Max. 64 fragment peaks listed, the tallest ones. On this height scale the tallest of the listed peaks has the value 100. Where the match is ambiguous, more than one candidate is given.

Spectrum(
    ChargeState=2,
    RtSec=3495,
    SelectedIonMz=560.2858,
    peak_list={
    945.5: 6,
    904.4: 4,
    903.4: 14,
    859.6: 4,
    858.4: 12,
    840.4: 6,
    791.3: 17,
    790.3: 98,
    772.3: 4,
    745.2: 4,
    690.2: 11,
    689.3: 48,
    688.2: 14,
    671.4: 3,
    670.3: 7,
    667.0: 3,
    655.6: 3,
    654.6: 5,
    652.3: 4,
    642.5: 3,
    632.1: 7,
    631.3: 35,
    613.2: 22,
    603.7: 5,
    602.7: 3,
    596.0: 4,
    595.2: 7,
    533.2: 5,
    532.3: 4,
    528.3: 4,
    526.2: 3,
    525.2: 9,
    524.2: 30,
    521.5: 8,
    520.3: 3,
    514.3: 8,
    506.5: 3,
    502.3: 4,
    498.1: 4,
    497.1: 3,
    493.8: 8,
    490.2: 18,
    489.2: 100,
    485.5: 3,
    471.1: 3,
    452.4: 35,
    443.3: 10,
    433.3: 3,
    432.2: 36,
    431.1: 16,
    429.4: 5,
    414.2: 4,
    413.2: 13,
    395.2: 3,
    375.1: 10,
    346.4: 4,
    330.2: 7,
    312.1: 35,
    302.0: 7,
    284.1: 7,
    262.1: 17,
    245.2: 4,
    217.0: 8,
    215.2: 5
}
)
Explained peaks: 217.0 b2; 262.1 y2; 302.0 a3; 312.1 b3-H2O; 330.2 b3; 375.1 y3; 413.2 b4-H2O; 431.1 b4; 432.2 y4; 433.3 y4 M+1; 443.3 y9-H2O 2+; 452.4 y9 2+; 489.2 y5; 490.2 y5 M+1; 613.2 b6-H2O; 631.3 b6; 632.1 b6 M+1; 670.3 b7-H2O; 671.4 b7-H2O M+1; 688.2 b7; 689.3 y7; 690.2 y7 M+1; 745.2 b8; 772.3 y8-H2O; 790.3 y8; 791.3 y8 M+1; 840.4 b9-H2O; 858.4 b9; 859.6 b9 M+1; 903.4 y9; 904.4 y9 M+1; 945.5 b10
Peptide: DTITEAGGLSR - high
Modified residues: none; Monoisotopic mass: 1118.5568 Da; Precursor mass error: +0.3 ppm; Taxon: Schizosaccharomyces pombe; Neutral mass: 1118.557 Da

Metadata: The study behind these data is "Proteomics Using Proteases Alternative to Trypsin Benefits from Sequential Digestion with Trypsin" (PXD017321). The specimen is from Schizosaccharomyces pombe OY26. The sample: strain: oy26; material: whole cell lysate; extract: in-gel digest with AspN. Peptides were produced with Asp-N as the protease. MS/MS on LTQ Orbitrap Elite, fragmentation by CID. Expect fragment mass errors of up to 0.5 m/z.